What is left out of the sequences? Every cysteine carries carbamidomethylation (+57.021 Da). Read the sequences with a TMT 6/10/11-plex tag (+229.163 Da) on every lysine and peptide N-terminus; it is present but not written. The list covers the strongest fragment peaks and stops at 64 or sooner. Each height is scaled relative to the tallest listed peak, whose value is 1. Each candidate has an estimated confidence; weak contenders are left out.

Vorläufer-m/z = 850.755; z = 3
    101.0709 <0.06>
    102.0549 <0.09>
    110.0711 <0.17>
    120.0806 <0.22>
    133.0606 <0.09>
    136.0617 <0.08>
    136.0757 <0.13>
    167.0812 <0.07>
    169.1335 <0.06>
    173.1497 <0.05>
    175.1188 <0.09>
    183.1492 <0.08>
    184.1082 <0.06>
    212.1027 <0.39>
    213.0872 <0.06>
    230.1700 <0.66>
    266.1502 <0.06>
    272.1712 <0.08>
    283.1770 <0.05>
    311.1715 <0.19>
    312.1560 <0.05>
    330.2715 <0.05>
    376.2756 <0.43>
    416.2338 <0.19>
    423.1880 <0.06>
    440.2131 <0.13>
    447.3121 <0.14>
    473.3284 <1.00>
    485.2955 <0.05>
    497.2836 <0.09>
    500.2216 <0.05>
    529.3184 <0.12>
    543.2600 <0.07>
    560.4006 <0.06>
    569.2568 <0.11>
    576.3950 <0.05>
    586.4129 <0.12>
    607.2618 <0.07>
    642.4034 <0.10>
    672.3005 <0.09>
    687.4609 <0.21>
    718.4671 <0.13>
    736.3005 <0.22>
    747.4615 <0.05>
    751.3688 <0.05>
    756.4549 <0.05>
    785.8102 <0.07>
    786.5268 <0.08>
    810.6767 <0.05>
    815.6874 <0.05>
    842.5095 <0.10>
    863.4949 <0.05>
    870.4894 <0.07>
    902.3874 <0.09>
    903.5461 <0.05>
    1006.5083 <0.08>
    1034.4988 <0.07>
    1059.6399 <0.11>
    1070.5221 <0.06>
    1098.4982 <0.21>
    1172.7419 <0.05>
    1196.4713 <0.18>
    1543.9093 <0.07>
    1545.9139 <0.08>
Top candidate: DM(ox)DEPS(ph)PVPNVEEVTLPK, 0.99
Modified residues: oxidation on M2 and phosphorylation on S6
Molecular formula: C102[13C]8H179N22[15N]2O40PS
Intensity explained: 48%
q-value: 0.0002
Measured neutral mass: 2549.243 Da
Order not fixed by the main ion series: D1-D3, P5-V8, P9-E13
Matched peaks: {"376.2756": "y1", "473.3284": "y2", "586.4129": "y3", "687.4609": "y4", "786.5268": "y5", "607.2618": "b3", "736.3005": "b4", "1196.4713": "b8", "543.2600": "b3-CH4SO", "672.3005": "b4-CH4SO", "1098.4982": "b8-H3PO4", "311.1715": "internal VPN", "440.2131": "internal PNVE", "569.2568": "internal PNVEE", "102.0549": "imm E", "230.1700": "cleaved tag"}

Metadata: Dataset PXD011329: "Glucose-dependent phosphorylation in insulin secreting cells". Sample from Rattus norvegicus. The protease used was trypsin. Data acquired on LTQ Orbitrap Elite.